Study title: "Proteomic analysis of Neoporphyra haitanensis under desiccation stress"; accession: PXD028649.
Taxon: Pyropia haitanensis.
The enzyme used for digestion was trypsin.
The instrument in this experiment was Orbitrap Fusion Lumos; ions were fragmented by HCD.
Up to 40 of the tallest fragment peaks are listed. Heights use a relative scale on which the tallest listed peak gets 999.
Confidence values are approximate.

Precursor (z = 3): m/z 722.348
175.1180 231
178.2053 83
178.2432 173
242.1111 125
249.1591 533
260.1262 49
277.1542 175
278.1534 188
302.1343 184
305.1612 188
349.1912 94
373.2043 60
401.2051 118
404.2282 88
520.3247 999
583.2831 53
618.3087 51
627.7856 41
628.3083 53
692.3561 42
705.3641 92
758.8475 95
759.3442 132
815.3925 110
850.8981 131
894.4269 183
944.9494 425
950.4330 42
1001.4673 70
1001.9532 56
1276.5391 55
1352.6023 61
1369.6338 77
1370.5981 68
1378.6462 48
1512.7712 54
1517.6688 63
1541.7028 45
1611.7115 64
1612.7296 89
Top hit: YLTSALFDEQREEAYAMK
ID confidence: high, 99%
Neutral mass: 2164.022 Da | Residues the ladder does not order: F7-D8, E9-E13, A14-Y15, M17-K18
Fragment matches: {"278.1534": "y2", "349.1912": "y3", "583.2831": "y5", "627.7856": "y10^2", "758.8475": "y12^2", "815.3925": "y13^2", "850.8981": "y14^2", "894.4269": "y15^2", "944.9494": "y16^2", "1001.4673": "y17^2", "277.1542": "b2", "1352.6023": "y11-NH3", "1612.7296": "y13-NH3", "249.1591": "a2", "260.1262": "int(TSA)", "759.3442": "y12^2 iso1"}